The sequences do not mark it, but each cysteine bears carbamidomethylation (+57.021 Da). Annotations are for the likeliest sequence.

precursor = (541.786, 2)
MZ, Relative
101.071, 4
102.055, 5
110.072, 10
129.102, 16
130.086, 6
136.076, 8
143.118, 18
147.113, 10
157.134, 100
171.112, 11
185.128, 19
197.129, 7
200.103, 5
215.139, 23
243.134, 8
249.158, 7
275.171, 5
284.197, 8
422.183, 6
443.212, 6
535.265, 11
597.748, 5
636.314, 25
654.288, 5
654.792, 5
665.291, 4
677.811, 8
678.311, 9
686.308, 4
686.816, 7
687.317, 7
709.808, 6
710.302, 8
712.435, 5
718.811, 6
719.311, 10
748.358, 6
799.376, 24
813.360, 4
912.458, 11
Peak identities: 422.183 (y(3)), 535.265 (y(4)), 636.314 (y(5)), 799.376 (y(6)), 912.458 (y(7)), 171.112 (b(2)), 284.197 (b(3)), 143.118 (a(2)), 136.076 (imm. Y)
Best match: GILYTICSR (confidence 99%)
Chemical formula: C47H79N13O14S; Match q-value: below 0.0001; Taxon: Liquorilactobacillus hordei; Neutral mass: 1081.557 Da; Stretches of unproven order: G1-I2, C7-R9

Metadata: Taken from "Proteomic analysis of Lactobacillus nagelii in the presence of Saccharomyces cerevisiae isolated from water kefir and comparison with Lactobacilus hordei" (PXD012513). Experimental condition: organism: Liquorilactobacillus hordei; strain: TMW 1.1822; material: whole culture cells; treatment: none (single culture); time: 10 hour; medium: water kefir medium. Digest: trypsin. Peptides were fragmented with HCD and the spectra were recorded on Q Exactive HF.